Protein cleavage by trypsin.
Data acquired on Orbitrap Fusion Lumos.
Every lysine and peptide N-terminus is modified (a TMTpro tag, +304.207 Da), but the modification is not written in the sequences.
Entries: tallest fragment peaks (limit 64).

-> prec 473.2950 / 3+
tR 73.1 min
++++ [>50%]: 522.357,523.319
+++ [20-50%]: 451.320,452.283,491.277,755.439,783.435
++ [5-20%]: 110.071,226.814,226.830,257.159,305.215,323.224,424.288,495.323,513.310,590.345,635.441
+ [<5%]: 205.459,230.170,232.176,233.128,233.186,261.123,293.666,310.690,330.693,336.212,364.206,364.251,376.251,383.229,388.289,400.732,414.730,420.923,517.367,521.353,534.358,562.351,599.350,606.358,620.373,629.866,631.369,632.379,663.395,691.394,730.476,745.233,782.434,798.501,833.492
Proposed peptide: FAPYLAK
Probability correct: 99%
Share of listed intensity explained: 67%
Stretches of unproven order: none
Assignments:
y1: 451.32
y2: 522.36
y3: 635.44
y4: 798.50
b1: 452.28
b2: 523.32
b3: 620.37
b4: 783.44
a1: 424.29
a2: 495.32
a4: 755.44
internal PY-CO: 233.13
internal PY: 261.12
tag ion: 305.22